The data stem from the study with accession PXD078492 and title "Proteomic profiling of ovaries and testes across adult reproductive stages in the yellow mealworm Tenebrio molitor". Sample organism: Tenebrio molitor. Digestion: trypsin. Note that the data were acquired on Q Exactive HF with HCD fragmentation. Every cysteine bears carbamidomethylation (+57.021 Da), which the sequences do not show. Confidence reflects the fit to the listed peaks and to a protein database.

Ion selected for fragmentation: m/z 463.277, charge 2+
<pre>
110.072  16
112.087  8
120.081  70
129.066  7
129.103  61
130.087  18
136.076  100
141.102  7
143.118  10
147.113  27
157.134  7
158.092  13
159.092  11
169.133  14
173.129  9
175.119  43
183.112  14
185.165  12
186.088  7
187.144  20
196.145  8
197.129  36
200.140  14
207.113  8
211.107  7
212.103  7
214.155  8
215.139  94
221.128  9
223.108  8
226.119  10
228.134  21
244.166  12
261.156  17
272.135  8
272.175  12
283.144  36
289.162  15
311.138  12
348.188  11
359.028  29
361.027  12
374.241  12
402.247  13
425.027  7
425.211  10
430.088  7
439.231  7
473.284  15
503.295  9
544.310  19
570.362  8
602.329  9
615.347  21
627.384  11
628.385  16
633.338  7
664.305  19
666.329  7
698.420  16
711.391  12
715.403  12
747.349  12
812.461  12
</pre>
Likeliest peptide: INAGPVLNK
Confidence: 0.90
Modifications: none
Chemical formula: C41H72N12O12
Intensity explained: 20%
Organism: Tenebrio molitor
Neutral mass: 924.539 Da
Order taken from the database: P5-V6
Assigned peaks: 147.11: y1 +K, 261.16: y2 +N, 374.24: y3 +L, 570.36: y5 +PV, 627.38: y6 +G, 698.42: y7 +A, 812.46: y8 +N, 228.13: b2 +IN, 129.10: y1-H2O, 130.09: y1-NH3, 211.11: b2-NH3, 200.14: a2